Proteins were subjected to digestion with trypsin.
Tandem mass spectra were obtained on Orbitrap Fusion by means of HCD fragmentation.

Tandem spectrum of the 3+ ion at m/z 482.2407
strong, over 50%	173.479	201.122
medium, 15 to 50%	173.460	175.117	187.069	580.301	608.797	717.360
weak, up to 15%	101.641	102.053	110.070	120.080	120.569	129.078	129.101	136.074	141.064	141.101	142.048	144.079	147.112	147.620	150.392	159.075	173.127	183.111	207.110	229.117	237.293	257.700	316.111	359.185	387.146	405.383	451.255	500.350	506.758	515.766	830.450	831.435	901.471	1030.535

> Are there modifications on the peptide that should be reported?
No, none to report.

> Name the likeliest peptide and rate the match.
  DLGEEALHEYLR [99%]

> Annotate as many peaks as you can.
175.117 = y1 | 451.255 = y3 | 580.301 = y4 | 717.360 = y5 | 359.185 = y5²⁺ | 830.450 = y6 | 901.471 = y7 | 1030.535 = y8 | 515.766 = y8²⁺ | 608.797 = y10²⁺ | 229.117 = b2 | 506.758 = y8-H2O²⁺ | 201.122 = a2 | 159.075 = internal GE-CO | 187.069 = internal GE | 316.111 = internal GEE | 387.146 = internal GEEA | 102.053 = imm. E | 110.070 = imm. H | 136.074 = imm. Y

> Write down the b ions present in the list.
b2.